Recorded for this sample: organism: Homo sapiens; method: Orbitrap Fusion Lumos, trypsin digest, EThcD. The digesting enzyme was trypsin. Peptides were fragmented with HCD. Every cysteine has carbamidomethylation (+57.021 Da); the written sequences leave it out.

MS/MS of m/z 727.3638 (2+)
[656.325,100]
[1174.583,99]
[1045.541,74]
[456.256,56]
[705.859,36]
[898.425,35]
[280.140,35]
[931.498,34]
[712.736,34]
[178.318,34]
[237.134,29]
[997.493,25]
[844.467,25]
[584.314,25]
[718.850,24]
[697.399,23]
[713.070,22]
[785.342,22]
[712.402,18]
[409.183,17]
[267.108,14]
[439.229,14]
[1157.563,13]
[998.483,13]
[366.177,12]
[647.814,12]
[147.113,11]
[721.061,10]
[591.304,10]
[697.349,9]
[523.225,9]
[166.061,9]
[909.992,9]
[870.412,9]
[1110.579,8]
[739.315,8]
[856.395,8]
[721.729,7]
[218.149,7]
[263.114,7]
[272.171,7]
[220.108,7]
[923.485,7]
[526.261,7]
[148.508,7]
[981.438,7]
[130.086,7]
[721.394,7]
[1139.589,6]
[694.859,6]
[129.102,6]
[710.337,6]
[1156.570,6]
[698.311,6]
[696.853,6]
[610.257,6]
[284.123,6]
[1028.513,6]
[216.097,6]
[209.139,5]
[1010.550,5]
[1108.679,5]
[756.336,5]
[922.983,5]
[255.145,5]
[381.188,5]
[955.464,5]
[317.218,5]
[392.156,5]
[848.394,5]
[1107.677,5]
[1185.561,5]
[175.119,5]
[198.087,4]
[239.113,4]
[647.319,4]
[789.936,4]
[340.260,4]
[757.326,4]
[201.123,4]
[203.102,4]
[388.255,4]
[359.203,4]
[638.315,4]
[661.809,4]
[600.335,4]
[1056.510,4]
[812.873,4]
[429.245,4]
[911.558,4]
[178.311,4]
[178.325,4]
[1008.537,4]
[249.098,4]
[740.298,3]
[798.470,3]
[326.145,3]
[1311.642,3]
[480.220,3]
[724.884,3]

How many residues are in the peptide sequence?
A total of 12 residues.

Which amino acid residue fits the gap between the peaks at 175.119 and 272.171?
The observed gap, 97.052, agrees with the residue mass of proline (P), 97.053.

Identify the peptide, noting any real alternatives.
[+43.0058]-VHENSFLQPSPR
Match probability: 85%

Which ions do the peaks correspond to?
656.325	y_11²⁺
1174.583	y_10
1045.541	y_9
456.256	y_4
280.140	b_2
931.498	y_8
844.467	y_7
584.314	y_5
718.850	precursor-NH3²⁺
697.399	y_6
409.183	b_3
267.108	HE internal
439.229	y_4-NH3
1157.563	y_10-NH3
647.814	y_11-NH3²⁺
523.225	b_4
870.412	b_7
739.315	b_6-H2O
272.171	y_2
981.438	b_8-NH3
1156.570	y_10-H2O
610.257	b_5
1028.513	y_9-NH3
255.145	y_2-NH3
381.188	a_3
175.119	y_1
239.113	HE-CO internal
647.319	y_11-H2O²⁺
757.326	b_6
359.203	y_3
249.098	HE-H2O internal
740.298	b_6-NH3
1311.642	y_11

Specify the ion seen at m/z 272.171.
m/z 272.171 is due to y_2, that is, the last 2 residues (PR), charge 1+.

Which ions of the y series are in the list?
y1, y2, y3, y4, y5, y6, y7, y8, y9, y10 and y11.

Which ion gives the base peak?
At m/z 656.325 the ion is y_11²⁺, which denotes the last 11 residues (HENSFLQPSPR), charge 2+.

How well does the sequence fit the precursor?
Error in ppm: +1.4 (calculated m/z 727.3628).